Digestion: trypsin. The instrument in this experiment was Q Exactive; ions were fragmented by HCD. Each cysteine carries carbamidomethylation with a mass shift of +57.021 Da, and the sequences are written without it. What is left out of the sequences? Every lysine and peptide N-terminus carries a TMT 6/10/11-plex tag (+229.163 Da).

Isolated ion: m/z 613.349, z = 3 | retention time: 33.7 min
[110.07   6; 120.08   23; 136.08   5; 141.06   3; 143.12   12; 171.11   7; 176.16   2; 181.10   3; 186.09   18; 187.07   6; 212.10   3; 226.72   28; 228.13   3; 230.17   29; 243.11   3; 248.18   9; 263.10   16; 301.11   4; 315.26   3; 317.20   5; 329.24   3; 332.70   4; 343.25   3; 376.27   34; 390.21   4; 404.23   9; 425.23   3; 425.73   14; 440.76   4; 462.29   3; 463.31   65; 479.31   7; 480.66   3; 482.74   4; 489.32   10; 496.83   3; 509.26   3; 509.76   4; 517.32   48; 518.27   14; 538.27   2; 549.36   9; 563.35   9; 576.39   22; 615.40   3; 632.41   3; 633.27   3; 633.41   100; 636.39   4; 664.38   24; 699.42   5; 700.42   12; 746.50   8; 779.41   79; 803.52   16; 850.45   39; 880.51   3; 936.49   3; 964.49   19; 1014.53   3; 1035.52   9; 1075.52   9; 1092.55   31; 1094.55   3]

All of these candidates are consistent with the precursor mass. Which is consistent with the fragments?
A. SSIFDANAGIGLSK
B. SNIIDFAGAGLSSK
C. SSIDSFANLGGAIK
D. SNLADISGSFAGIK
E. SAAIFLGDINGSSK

A fits best. Series b and y, matched ions: 15 for A, 3 for B, 4 for C, 2 for D and 3 for E.

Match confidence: 0.99
Identified fragments: y1 376.27, y2 463.31, y3 576.39, y4 633.41, y5 746.50, y6 803.52, b1 317.20, b2 404.23, b3 517.32, b4 664.38, b5 779.41, b6 850.45, b7 964.49, b8 1035.52, b9 1092.55, y4-H2O 615.40, b9-NH3 1075.52, a3 489.32, a4 636.39, a7 936.49, int. GI-CO 143.12, int. GI 171.11, int. AN 186.09, int. DA 187.07, int. GIG 228.13, int. NAG 243.11, int. FD 263.10, int. DAN 301.11, Imm-F 120.08, whole tag 230.17